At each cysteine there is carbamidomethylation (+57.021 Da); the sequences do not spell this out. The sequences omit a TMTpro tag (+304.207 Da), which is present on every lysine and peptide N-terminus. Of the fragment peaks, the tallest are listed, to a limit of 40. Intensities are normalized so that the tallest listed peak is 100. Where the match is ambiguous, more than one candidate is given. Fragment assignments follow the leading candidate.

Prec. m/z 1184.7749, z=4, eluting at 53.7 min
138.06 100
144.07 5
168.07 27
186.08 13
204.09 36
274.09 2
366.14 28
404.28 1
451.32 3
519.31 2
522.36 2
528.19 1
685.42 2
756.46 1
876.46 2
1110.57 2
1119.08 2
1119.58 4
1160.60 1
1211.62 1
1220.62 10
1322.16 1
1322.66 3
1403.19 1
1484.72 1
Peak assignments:
  138.06 HexNAc fragment oxonium
  144.07 HexNAc fragment oxonium
  168.07 HexNAc-2H2O oxonium
  186.08 HexNAc-H2O oxonium
  204.09 HexNAc oxonium
  366.14 HexHexNAc oxonium
  404.28 b1
  451.32 y1
  519.31 b2
  522.36 y2
  528.19 Hex2HexNAc oxonium
  685.42 y3
  756.46 y4
  876.46 b5
  1119.08 Y0^2
  1119.58 Y0^2 M+1
  1220.62 Y1^2
  1322.16 Y2^2
  1322.66 Y2^2 M+1
  1403.19 Y3^2
Plausible peptides:
1. VDLEDFENNTAYAK with an N-glycan of about 2499 Da, composition not settled (90%)

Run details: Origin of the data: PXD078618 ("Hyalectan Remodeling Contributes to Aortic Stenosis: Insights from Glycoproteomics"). Sampled organism(s): Homo sapiens. Glycoproteomic profiling of human aortic valve leaflets to study extracellular matrix and proteoglycan (hyalectan) remodeling in calcific aortic valve disease. Control valves from transplant donors were compared with noncalcified and calcified regions of diseased valves, multiplexed by TMTpro labelling with a pooled reference channel. The sample: material: aortic valve leaflet; extract: guanidine HCl extract, glycopeptide enriched (HILIC-Z); multiplexed groups: control valve, noncalcified and calcified regions of diseased valve, pooled reference. Digestion enzyme: trypsin. Instrument: Orbitrap Ascend, HCD.